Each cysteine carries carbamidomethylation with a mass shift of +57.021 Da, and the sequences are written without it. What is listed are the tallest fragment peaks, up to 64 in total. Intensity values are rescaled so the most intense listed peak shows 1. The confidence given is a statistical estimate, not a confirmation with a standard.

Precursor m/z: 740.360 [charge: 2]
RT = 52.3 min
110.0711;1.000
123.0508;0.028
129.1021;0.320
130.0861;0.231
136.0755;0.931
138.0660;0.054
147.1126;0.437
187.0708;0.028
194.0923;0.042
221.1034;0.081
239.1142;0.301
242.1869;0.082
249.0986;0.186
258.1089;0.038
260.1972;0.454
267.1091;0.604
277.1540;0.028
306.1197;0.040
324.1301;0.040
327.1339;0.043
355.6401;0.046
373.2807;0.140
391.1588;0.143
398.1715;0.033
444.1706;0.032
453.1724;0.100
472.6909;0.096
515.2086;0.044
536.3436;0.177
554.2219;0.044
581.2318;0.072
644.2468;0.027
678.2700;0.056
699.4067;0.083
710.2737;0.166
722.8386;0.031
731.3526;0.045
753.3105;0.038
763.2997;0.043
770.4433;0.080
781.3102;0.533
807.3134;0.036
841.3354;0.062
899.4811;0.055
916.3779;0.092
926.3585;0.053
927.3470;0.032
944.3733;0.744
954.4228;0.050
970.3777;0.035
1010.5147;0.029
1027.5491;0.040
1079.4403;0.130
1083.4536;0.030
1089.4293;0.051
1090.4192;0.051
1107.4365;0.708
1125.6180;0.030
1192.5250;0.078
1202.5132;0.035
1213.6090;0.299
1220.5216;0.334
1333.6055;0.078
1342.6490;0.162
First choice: HEGEQEAYYILK
P(correct): 99%
Mods: none | Monoisotopic mass: 1478.7042 Da | Measured neutral mass: 1478.705 Da
Identified fragments: 147.1126 = y1; 260.1972 = y2; 373.2807 = y3; 536.3436 = y4; 699.4067 = y5; 770.4433 = y6; 899.4811 = y7; 1027.5491 = y8; 1213.6090 = y10; 1342.6490 = y11; 267.1091 = b2; 324.1301 = b3; 453.1724 = b4; 581.2318 = b5; 710.2737 = b6; 355.6401 = b6^2; 781.3102 = b7; 391.1588 = b7^2; 944.3733 = b8; 472.6909 = b8^2; 1107.4365 = b9; 554.2219 = b9^2; 1220.5216 = b10; 1333.6055 = b11; 129.1021 = y1-H2O; 130.0861 = y1-NH3; 242.1869 = y2-H2O; 1010.5147 = y8-NH3; 249.0986 = b2-H2O; 306.1197 = b3-H2O; 763.2997 = b7-H2O; 926.3585 = b8-H2O; 927.3470 = b8-NH3; 1089.4293 = b9-H2O; 1090.4192 = b9-NH3; 1202.5132 = b10-H2O; 239.1142 = a2; 753.3105 = a7; 916.3779 = a8; 1079.4403 = a9; 1192.5250 = a10; 731.3526 = precursor-H2O^2; 187.0708 = EG internal; 258.1089 = EQ internal; 277.1540 = YI internal; 327.1339 = YY internal; 398.1715 = AYY internal; 444.1706 = EGEQ internal; 110.0711 = imm. H; 136.0755 = imm. Y

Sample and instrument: Proteolytic enzyme: trypsin. MS/MS on Orbitrap Exploris 480, fragmentation by HCD.